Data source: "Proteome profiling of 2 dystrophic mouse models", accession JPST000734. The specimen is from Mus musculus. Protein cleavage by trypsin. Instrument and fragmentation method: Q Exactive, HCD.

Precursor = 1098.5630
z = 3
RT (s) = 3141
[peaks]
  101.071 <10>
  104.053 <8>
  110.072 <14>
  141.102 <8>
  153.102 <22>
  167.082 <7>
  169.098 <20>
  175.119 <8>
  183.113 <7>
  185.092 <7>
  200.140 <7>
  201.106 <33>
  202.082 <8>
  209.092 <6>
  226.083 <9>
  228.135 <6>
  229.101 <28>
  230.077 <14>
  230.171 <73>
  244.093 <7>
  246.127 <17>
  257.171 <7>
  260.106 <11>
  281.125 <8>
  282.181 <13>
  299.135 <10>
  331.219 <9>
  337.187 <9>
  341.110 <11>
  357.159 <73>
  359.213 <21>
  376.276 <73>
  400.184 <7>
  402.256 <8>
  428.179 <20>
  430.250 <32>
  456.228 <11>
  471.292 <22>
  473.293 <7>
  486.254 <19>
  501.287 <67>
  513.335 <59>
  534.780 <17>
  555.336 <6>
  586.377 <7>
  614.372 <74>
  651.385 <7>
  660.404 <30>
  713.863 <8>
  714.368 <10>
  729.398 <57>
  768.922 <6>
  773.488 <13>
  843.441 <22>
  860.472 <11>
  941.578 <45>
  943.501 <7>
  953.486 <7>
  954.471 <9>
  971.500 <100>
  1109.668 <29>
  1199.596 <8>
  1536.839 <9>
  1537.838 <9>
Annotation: imm. Q 101.071; imm. M 104.053; imm. H 110.072; int PA-CO 141.102; int PS-H2O 167.082; int PA 169.098; int PS 185.092; int QV-CO 200.140; int PM-CO 201.106; int SN 202.082; int NE-H2O 226.083; int QV 228.135; int PM 229.101; int N(+0.98)N 230.077; tag ion 230.171; int NE 244.093; y2^2 257.171; int MQ 260.106; int PSN-H2O 281.125; int PAL 282.181; int PSN 299.135; a1 331.219; int PAPA 337.187; int QPM 357.159; b1 359.213; y1 376.276; a2 402.256; int EPSN 428.179; b2 430.250; int PMQV 456.228; y6^2 471.292; a3 473.293; b3 501.287; y2 513.335; y8^2 555.336; a4 586.377; b4 614.372; y3 660.404; b5 729.398; y12^2 768.922; y4 773.488; b6 843.441; y6 941.578; a7 943.501; b7-H2O 953.486; b7-NH3 954.471; b7 971.500; y8 1109.668; b9 1199.596; y12 1536.839; y12+i 1537.838
Proposed sequence: (+229.16)-EAALN(+0.98)NQPMQVMAEPSNEPAPALFHK(+229.16)
Confidence in the match: 0.98
Modified residues: a TMT 6/10/11-plex tag on the N-terminus, deamidation on N5 and a TMT 6/10/11-plex tag on K26; Backbone bonds with an ion: 15 of 25; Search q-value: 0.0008